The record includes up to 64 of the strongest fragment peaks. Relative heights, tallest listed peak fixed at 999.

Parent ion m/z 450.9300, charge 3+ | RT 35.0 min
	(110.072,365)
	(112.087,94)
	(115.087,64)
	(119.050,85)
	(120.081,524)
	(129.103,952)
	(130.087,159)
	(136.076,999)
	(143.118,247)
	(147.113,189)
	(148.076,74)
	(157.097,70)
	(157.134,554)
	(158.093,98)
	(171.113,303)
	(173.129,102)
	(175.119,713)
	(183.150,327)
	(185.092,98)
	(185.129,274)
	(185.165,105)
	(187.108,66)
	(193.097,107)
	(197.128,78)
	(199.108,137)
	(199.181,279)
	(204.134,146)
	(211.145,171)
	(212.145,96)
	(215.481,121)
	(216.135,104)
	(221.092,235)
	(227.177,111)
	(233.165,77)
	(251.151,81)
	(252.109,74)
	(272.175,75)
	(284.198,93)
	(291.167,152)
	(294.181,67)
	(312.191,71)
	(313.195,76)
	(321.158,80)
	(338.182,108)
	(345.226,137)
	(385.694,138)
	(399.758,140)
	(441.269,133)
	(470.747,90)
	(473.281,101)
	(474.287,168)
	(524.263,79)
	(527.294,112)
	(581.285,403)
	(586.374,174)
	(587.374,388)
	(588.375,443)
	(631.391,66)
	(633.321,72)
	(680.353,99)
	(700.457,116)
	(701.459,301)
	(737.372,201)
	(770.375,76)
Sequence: LAILGIHNE[Carbamidomethyl]VSK 60%; else none of these 40%
Observed mass: 1349.768 Da
Peak identities: 110.072 = H immonium | 129.103 = y1-H2O | 130.087 = y1-NH3 | 147.113 = y1 | 157.134 = a2 | 185.129 = b2 | 216.135 = y2-H2O | 385.694 = y6++ | 470.747 = y8++ | 527.294 = y9++ | 633.321 = y5 | 700.457 = b7-H2O | 770.375 = y6

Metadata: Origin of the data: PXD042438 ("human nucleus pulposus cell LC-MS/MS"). Sampled organism(s): Homo sapiens. Recorded for this sample: material: nucleus pulposus cells; extract: co-immunoprecipitate, SDS-PAGE in-gel digest. Digestion of the proteins employed trypsin. Instrument: Q Exactive; fragmentation: HCD.